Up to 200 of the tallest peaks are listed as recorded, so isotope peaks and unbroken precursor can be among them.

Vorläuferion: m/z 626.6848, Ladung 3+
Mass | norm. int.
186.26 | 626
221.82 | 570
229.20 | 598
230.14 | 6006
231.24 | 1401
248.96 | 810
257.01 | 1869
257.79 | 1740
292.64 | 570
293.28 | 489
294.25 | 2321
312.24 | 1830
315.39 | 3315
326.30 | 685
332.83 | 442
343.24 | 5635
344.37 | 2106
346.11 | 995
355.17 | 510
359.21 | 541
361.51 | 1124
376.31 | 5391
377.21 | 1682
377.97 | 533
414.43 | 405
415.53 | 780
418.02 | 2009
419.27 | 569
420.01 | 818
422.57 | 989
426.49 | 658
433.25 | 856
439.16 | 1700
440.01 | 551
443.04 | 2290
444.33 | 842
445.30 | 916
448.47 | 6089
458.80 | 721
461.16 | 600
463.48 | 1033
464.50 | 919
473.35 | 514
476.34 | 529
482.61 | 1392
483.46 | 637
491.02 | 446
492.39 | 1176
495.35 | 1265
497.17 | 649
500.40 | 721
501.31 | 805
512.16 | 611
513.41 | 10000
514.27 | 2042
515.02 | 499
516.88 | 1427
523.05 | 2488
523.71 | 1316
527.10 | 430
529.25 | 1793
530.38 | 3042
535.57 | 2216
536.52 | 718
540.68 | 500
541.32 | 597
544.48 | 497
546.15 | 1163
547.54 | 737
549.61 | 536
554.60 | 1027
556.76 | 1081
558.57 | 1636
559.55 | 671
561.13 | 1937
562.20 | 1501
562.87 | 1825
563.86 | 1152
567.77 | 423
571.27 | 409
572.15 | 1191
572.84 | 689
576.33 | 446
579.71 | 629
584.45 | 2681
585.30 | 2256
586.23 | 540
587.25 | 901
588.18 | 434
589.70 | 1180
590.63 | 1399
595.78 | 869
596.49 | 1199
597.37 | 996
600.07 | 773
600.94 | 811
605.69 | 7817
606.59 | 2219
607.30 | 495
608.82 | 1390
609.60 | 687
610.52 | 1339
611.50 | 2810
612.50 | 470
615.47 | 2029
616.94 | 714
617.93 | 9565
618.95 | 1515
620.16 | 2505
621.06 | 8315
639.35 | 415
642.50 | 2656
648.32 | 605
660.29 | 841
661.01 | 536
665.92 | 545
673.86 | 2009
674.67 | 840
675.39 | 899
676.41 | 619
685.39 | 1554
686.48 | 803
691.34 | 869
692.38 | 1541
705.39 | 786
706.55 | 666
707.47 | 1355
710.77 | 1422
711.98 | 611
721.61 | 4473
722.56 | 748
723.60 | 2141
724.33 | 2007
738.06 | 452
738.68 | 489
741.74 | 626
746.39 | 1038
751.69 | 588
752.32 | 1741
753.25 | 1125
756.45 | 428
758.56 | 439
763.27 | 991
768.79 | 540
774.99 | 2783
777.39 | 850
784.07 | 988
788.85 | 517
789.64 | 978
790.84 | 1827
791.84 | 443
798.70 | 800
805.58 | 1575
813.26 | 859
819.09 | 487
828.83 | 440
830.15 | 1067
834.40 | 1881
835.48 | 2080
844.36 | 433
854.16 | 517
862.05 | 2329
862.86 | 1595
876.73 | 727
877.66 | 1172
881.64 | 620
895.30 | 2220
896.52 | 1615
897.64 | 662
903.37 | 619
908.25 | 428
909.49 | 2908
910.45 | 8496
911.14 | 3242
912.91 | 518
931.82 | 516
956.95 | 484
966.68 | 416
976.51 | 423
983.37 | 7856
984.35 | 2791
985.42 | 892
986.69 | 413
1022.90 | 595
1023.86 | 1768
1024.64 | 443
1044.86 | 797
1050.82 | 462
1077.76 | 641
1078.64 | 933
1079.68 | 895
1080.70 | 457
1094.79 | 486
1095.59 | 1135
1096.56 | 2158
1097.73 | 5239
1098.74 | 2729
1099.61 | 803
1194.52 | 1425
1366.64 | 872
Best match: (tmt)-TGAVYLC(mmts)PLTAHK(tmt)
Match probability: 99%
Modified residues: a TMT 6/10/11-plex tag on the N-terminus, methylthio (MMTS) blocking on C7 and a TMT 6/10/11-plex tag on K13
Mass error: +0.9 ppm
Backbone bonds with an ion: 9 of 12
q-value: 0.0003
Protein's organism: Homo sapiens
Observed mass: 1877.033 Da
Order taken from the database: T1-V4
Explained peaks:
mz,ion
343.24,y4^2+ or y7-H2O^3+
376.31,y1
377.21,y1 isotope
418.02,b6^2+
448.47,y6^2+
492.39,b7^2+
495.35,y2-H2O
513.41,y2
514.27,y2 isotope
523.05,y7^2+
530.38,a4
584.45,y3
621.06,prec-H2O^3+
661.01,y9^2+
685.39,y4
686.48,y4 isotope
721.61,b5
722.56,b5 isotope
798.70,y5

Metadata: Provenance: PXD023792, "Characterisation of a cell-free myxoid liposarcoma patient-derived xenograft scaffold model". Sample from Homo sapiens. Recorded for this sample: material: decellularised tumour scaffold; clinical group: myxoid liposarcoma. Enzymatic digestion was performed using trypsin. Tandem mass spectra were obtained on Orbitrap Fusion by means of CID fragmentation. The fragment scans are low resolution (about ±0.5 m/z).